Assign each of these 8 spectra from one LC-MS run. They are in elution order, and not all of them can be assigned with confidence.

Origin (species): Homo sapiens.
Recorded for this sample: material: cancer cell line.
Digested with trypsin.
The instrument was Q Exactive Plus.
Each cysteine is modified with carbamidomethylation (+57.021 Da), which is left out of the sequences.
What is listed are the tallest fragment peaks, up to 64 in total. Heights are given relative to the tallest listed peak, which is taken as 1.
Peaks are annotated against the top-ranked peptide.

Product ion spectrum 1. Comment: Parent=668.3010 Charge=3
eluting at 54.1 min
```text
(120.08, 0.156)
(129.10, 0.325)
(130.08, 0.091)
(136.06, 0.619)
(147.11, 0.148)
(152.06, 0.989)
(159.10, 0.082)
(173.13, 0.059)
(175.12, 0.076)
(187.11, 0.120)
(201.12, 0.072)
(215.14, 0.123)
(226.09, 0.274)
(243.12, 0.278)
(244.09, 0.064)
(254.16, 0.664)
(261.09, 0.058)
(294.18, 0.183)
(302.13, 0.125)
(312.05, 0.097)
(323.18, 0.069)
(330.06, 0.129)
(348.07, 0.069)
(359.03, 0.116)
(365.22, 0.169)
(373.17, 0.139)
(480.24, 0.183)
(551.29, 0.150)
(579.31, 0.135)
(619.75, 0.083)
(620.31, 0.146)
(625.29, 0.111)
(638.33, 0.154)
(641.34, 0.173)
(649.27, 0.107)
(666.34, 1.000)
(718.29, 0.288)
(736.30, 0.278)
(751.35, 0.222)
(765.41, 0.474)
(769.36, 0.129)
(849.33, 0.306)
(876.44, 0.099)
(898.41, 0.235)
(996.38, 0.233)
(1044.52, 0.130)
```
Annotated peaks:
120.08	imm F
129.10	y1-18
130.08	y1-17
147.11	y1
187.11	internal VS
244.09	internal EN
254.16	b2
261.09	internal ME
294.18	y2
302.13	internal SVD
323.18	b3-98
365.22	y3
373.17	internal SVDA
480.24	y4
551.29	b5-98
579.31	y5
619.75	b10^2
625.29	y11-18^2
638.33	b6-98
649.27	b5
666.34	y6
718.29	b6-18
736.30	b6
765.41	y7
769.36	b7-98
849.33	b7-18
876.44	y8-17
898.41	b8-98
996.38	b8
Matches:
1. RPS(+79.97)LDSMENQVSVDAFK | 99%

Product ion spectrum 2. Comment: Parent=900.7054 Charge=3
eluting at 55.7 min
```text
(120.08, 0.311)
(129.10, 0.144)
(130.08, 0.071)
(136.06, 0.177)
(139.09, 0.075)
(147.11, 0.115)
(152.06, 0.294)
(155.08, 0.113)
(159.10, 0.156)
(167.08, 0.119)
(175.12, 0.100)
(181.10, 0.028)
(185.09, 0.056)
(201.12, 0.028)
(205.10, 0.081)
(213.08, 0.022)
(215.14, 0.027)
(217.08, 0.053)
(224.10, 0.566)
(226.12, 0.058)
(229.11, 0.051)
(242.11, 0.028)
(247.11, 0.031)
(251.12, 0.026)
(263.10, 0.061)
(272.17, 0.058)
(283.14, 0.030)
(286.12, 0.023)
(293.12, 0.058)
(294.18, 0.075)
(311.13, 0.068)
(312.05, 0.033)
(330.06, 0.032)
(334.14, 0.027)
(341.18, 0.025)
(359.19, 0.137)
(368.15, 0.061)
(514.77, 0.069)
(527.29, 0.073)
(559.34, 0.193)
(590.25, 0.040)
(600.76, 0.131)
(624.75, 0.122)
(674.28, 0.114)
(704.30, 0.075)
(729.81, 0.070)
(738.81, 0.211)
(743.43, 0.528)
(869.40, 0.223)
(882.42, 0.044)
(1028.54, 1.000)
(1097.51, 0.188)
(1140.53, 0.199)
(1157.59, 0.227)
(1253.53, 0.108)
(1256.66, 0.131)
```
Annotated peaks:
129.10	y1-18
147.11	y1
155.08	internal PG
167.08	b2-98
185.09	internal PS
215.14	internal TL
224.10	b3-98
242.11	internal PGS
286.12	internal PGM
311.13	b4-98
368.15	b5-98
514.77	y10^2
559.34	y5
743.43	y7
1028.54	y10
1097.51	y21-98^2
1157.59	y11
1256.66	y12
Matches:
1. S(+79.97)PGSGS(+79.97)QSSGWHEVEPGMPSPTTLK | 25%
2. S(+79.97)PGSGSQS(+79.97)SGWHEVEPGMPSPTTLK | 20%
3. S(+79.97)PGSGSQSS(+79.97)GWHEVEPGMPSPTTLK | 15%
4. SPGS(+79.97)GS(+79.97)QSSGWHEVEPGMPSPTTLK | 10%
The site of the modification is ambiguous.

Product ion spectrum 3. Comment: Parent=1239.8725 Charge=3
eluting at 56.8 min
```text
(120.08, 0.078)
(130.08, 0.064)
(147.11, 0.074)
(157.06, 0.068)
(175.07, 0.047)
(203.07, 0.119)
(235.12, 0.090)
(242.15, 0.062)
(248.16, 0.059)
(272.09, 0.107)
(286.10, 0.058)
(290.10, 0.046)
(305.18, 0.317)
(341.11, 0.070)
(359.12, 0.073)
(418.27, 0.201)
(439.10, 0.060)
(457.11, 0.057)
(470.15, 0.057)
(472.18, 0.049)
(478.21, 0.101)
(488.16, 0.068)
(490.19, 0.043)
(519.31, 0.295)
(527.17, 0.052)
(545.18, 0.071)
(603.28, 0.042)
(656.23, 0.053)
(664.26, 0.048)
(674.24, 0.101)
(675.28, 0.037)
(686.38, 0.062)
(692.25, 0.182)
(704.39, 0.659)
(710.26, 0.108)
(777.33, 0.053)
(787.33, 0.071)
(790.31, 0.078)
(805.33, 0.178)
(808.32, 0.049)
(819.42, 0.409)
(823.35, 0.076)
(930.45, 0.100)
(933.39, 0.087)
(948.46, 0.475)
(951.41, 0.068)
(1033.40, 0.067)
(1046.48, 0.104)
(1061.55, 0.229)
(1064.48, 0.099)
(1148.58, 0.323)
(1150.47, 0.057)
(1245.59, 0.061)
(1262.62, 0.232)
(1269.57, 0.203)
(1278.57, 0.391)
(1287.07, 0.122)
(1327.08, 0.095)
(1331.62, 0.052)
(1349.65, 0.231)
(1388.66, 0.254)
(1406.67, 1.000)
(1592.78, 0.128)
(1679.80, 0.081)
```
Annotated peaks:
120.08	imm F
130.08	y1-17
147.11	y1
175.07	a2
203.07	b2
235.12	internal PH
242.15	internal LQ
248.16	y2
272.09	b3-18
290.10	b3
305.18	y3
359.12	b4-18
418.27	y4
478.21	internal PHQD
488.16	b5-18
519.31	y5
545.18	b6-18
686.38	y7-18
692.25	b7-18
704.39	y7
710.26	b7
805.33	b8-18
819.42	y8
823.35	b8
930.45	y9-18
933.39	b9-18
948.46	y9
951.41	b9
1046.48	b10-18
1061.55	y10
1064.48	b10
1148.58	y11
1245.59	y12-17
1262.62	y12
1278.57	y25-98^2
1349.65	y13
1388.66	y14-18
1406.67	y14
1592.78	y16
1679.80	y17
Matches:
1. SDSSEGFLQLPHQDS(+79.97)QDSSSVGSNSLEDGQTLGTK | 70%
2. SDSSEGFLQLPHQDSQDS(+79.97)SSVGSNSLEDGQTLGTK | 20%
3. SDSSEGFLQLPHQDSQDSS(+79.97)SVGSNSLEDGQTLGTK | 5%
The site of the modification is ambiguous.

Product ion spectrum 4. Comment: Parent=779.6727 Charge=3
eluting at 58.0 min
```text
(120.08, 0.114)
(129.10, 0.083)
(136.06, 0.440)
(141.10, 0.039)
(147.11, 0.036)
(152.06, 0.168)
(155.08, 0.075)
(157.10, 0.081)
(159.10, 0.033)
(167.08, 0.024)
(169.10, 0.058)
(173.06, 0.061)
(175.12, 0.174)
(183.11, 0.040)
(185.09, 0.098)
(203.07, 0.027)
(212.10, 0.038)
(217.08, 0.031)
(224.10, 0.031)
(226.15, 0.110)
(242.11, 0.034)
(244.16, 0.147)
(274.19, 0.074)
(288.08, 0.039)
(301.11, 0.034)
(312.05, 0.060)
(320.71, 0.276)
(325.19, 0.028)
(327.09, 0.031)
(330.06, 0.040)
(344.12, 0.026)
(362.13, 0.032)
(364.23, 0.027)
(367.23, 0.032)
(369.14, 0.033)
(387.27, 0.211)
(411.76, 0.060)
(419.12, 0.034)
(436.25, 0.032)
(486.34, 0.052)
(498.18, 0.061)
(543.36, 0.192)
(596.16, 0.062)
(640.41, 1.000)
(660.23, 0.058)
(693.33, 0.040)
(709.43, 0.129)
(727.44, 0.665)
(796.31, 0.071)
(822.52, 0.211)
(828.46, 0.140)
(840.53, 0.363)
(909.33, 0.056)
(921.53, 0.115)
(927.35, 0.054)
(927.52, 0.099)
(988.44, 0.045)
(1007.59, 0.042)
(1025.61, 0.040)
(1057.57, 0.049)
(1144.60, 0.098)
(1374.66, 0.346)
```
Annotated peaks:
129.10	internal GV-28
155.08	internal GP
157.10	internal GV
167.08	b2-98
173.06	internal GD
175.12	y1
185.09	internal PS
203.07	internal SD
212.10	internal GPG
224.10	internal PGS-18
242.11	internal PGS
274.19	y2
288.08	internal GDD
301.11	internal DGQ
320.71	y6^2
364.23	y7^2
367.23	internal PGVL
369.14	b4-98
387.27	y3
411.76	y8-18^2
419.12	internal MGDD
486.34	y4
498.18	b5-98
543.36	y5
596.16	b5
640.41	y6
709.43	y7-18
727.44	y7
796.31	b9-98
822.52	y8-18
840.53	y8
927.35	b10-98
1007.59	y10-18
1025.61	y10
Matches:
1. S(+79.97)PSDEGPGSMGDDGQLSPGVLVR | 55%
2. SPS(+79.97)DEGPGSMGDDGQLSPGVLVR | 40%
The site of the modification is ambiguous.

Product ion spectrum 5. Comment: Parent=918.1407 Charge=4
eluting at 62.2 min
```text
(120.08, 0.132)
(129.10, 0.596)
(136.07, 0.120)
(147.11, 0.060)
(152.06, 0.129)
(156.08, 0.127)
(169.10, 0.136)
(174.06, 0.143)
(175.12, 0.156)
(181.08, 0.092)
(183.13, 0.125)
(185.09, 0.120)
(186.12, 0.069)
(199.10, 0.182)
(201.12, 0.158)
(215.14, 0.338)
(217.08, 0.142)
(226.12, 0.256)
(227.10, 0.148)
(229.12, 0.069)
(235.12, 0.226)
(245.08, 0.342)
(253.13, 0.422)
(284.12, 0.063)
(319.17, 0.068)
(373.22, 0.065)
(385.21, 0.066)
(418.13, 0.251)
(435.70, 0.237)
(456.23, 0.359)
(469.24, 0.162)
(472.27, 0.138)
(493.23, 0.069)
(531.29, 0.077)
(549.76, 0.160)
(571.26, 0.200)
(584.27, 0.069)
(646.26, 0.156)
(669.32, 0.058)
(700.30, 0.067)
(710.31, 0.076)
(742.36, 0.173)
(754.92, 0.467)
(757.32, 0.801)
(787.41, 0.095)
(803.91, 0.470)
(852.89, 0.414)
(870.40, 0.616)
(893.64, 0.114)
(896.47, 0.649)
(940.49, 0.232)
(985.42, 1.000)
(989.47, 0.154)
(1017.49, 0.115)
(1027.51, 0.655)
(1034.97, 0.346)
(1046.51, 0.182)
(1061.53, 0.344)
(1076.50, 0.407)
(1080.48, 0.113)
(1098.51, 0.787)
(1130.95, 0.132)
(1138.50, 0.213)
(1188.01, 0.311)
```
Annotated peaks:
169.10	b2-17
175.12	y1
186.12	b2
284.12	b3-17
319.17	y3
435.70	y8^2
456.23	y4
549.76	y10^2
571.26	y5
646.26	b6
700.30	y6
757.32	y7
870.40	y8
893.64	precursor-98^4
985.42	y9
1098.51	y10
Matches:
1. GKDETDS(+79.97)PTVHLGLDSDSES(+79.97)ELVIDLGEDHSGR | 15%
2. GKDETDS(+79.97)PTVHLGLDS(+79.97)DSESELVIDLGEDHSGR | 15%
3. GKDETDS(+79.97)PTVHLGLDSDS(+79.97)ESELVIDLGEDHSGR | 15%
4. GKDETDSPTVHLGLDS(+79.97)DSES(+79.97)ELVIDLGEDHSGR | 15%
The site of the modification is ambiguous.

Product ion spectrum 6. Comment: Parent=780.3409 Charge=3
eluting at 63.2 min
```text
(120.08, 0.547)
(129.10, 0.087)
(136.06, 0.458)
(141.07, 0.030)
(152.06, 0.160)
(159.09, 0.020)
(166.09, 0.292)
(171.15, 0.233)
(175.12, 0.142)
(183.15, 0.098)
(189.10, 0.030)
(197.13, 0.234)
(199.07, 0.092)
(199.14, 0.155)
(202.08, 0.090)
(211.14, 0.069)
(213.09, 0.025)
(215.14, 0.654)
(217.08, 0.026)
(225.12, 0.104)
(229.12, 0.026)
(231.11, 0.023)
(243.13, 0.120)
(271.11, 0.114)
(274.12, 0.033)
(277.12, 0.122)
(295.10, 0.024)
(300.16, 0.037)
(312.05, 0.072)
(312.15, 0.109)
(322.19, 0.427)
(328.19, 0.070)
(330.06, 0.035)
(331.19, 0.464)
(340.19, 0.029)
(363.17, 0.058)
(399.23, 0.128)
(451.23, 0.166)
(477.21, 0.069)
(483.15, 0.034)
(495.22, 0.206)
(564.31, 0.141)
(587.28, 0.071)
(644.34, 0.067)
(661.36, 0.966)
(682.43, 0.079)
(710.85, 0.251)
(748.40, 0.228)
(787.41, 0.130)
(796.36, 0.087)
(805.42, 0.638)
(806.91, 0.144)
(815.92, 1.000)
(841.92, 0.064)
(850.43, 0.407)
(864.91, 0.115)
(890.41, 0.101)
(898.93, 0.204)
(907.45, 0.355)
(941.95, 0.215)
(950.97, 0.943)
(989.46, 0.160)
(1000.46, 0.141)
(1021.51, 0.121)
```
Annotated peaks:
120.08	imm F
175.12	y1
183.15	internal PL-28
202.08	internal SN
211.14	internal PL
215.14	a2
225.12	b2-18
243.13	b2
277.12	internal EF
312.15	b3-18
322.19	y2
331.19	y5^2
340.19	internal PLE
451.23	y3
564.31	y4
644.34	y5-17
661.36	y5
710.85	y12-98^2
748.40	y6
787.41	y7-18
805.42	y7
815.92	y14-98^2
864.91	y14^2
1021.51	y9-98
Matches:
1. ELSNS(+79.97)PLRENS(+79.97)FGSPLEFR | 75%
2. ELS(+79.97)NSPLRENS(+79.97)FGSPLEFR | 25%
The site of the modification is ambiguous.

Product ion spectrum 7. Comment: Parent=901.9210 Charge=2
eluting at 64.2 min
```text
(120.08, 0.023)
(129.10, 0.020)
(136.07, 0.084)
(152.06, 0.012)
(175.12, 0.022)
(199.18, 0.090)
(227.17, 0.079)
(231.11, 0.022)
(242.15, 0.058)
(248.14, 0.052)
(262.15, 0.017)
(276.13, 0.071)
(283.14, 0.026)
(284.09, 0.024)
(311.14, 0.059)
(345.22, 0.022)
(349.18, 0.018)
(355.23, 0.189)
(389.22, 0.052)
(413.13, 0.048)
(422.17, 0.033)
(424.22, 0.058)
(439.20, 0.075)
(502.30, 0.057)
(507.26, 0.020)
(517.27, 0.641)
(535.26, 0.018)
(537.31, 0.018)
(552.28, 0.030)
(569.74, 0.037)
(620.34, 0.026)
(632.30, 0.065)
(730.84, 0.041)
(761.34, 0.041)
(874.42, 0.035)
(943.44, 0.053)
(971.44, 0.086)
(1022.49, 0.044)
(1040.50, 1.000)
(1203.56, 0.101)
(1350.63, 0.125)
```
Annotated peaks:
120.08	imm F
136.07	imm Y
175.12	y1
199.18	a2
227.17	b2
242.15	internal LQ
248.14	internal QF-28
262.15	y2
276.13	internal QF
283.14	internal FY-28
311.14	internal FY
349.18	y3
355.23	b3
389.22	internal LQF
439.20	internal QFY
502.30	b4
517.27	y5
552.28	internal LQFY
569.74	y10^2
632.30	y6
761.34	y7
874.42	y8
943.44	y9-98
1040.50	y10-98
1203.56	y11-98
1350.63	y12-98
Matches:
1. LLQFYPS(+79.97)LEDPASSR | 99%

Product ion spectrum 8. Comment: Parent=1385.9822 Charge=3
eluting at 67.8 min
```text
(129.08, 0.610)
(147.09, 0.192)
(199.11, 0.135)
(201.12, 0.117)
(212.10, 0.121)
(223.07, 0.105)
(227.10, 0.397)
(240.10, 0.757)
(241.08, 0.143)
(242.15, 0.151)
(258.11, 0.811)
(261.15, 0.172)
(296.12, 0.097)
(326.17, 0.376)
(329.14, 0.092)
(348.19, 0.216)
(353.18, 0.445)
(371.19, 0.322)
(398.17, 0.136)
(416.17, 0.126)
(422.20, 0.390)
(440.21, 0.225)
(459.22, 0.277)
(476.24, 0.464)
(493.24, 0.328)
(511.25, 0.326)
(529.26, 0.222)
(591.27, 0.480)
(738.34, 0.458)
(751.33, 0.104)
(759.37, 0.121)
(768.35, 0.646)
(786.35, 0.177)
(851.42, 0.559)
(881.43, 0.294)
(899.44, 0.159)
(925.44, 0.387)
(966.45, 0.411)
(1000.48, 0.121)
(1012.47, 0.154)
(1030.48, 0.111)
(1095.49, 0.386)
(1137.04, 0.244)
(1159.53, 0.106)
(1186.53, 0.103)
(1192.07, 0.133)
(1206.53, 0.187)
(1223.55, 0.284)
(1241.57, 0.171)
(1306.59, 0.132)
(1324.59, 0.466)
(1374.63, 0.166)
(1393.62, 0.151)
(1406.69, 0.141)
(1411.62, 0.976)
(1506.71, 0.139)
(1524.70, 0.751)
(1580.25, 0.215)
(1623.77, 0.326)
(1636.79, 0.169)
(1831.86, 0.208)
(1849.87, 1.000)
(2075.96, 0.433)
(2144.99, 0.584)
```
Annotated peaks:
199.11	internal PE-28
201.12	internal LS
227.10	internal PE
240.10	b2-18
241.08	b2-17
242.15	internal QL
258.11	b2
261.15	y2
326.17	internal PEV
329.14	internal AQE
348.19	y3
353.18	b3-18
371.19	b3
416.17	internal SAQE
440.21	b4-18
459.22	y4-17
476.24	y4
511.25	b5-18
529.26	b5
591.27	y5
738.34	y6
768.35	b7-18
786.35	b7
851.42	y7
881.43	b8-18
899.44	b8
925.44	y16^2
966.45	y8
1012.47	b9-18
1030.48	b9
1095.49	y9
1137.04	y20-98^2
1159.53	b10
1223.55	y10
1306.59	y22^2
1324.59	y11
1393.62	y12-18
1406.69	y25-98^2
1411.62	y12
1506.71	y13-18
1524.70	y13
1580.25	y28-98^2
1623.77	y14
1636.79	y29-98^2
1831.86	y16-18
1849.87	y16
2075.96	y18
2144.99	y19-98
Matches:
1. EQLSAQELMESGLQIQKS(+79.97)PEPEVLSTQEDLFDQSNK | 99%